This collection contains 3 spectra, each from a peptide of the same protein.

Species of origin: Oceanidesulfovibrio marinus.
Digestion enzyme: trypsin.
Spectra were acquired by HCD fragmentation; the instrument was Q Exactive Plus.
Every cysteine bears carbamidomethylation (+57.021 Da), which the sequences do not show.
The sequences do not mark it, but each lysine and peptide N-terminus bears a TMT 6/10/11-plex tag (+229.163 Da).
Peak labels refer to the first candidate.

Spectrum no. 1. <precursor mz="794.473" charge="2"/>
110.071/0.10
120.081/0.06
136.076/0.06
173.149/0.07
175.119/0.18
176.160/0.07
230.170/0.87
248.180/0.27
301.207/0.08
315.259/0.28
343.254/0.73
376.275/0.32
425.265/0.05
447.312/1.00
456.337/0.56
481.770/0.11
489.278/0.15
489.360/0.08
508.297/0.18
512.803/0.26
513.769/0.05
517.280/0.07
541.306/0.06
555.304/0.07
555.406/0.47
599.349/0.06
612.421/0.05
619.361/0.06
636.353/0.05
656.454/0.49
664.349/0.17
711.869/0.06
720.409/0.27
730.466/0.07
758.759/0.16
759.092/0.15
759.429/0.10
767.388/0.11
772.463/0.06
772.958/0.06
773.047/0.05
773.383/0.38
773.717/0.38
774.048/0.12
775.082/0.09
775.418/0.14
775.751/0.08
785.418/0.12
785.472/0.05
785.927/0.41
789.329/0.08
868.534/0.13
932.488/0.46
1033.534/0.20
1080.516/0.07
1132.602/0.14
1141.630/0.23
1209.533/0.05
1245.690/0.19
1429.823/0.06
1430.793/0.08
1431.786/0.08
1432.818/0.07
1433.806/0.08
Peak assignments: intact tag (230.170); a1 (315.259); b1 (343.254); y1 (376.275); y2 (447.312); b2 (456.337); b3 (555.406); y4 (619.361); b4 (656.454); y5 (720.409); precursor-18^2 (785.472); b6 (868.534); y7 (932.488); y8 (1033.534); y9 (1132.602); b9 (1141.630); y10 (1245.690)
Call: IIVTPDTGDAK
Estimated confidence: 99%

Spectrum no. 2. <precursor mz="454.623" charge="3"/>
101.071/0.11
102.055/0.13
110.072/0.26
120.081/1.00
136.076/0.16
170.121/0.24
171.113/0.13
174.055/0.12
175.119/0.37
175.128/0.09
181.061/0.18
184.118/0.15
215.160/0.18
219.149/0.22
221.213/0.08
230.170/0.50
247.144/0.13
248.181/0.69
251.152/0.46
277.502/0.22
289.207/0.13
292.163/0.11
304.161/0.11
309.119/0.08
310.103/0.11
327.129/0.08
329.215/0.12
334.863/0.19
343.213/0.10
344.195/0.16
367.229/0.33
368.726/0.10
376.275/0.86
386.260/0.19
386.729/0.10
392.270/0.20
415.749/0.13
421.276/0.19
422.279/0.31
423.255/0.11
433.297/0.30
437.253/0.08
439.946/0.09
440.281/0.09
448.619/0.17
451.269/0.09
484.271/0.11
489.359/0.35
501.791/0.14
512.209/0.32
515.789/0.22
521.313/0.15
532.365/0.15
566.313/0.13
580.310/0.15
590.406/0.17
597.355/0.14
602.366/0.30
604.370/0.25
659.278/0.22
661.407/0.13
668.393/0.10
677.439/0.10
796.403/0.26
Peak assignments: intact tag (230.170); b2^2 (251.152); b4^2 (343.213); y1 (376.275); b5^2 (386.729); y6-18^2 (422.279); b6^2 (437.253); precursor-18^3 (448.619); b2-17 (484.271); y2 (489.359); y3 (590.406); b3-17 (597.355); b4-17 (668.393); y4 (677.439)
Call: RDLASTIK
Estimated confidence: 99%

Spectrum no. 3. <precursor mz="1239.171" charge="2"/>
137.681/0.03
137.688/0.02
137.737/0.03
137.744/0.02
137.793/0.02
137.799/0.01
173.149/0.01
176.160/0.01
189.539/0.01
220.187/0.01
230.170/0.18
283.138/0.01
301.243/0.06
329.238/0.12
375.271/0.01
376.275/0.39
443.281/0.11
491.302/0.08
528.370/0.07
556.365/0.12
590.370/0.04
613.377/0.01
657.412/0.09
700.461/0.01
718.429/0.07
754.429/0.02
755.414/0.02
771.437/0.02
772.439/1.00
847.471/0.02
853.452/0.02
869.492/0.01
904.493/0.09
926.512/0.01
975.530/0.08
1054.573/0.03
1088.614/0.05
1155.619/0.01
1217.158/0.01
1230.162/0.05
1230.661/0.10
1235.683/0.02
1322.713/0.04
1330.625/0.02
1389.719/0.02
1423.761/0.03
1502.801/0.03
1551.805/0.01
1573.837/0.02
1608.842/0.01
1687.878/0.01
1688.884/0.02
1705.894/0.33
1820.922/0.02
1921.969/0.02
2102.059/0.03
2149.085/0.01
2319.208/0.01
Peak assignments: intact tag (230.170); internal PGQ (283.138); a1 (301.243); b1 (329.238); y1 (376.275); b2 (443.281); y2 (491.302); a3 (528.370); b3 (556.365); y3 (590.370); b4 (657.412); y4 (718.429); b5-18 (754.429); b5-17 (755.414); b5 (772.439); y5 (847.471); y14^2 (853.452); b6 (869.492); y6 (904.493); b7 (926.512); y7 (975.530); b8 (1054.573); y8 (1088.614); b9 (1155.619); precursor-18^2 (1230.162); precursor-17^2 (1230.661); y9 (1235.683); y10 (1322.713); b11 (1389.719); y11 (1423.761); b12 (1502.801); b13 (1573.837); y13 (1608.842); y14-18 (1687.878); y14-18 isotope (1688.884); y14 (1705.894); y15 (1820.922); y16 (1921.969); b18 (2102.059); y18 (2149.085)
Call: VNITDPGQTSFLAGEQVDK
Estimated confidence: 99%

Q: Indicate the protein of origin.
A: DNA-directed RNA polymerase subunit beta' (rpoC, A0A6P1ZI03).

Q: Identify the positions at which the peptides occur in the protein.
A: RDLASTIK (394-401), IIVTPDTGDAK (1164-1174), VNITDPGQTSFLAGEQVDK (1252-1270).

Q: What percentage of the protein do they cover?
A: The coverage comes to 38 of 1384 residues, or 3%.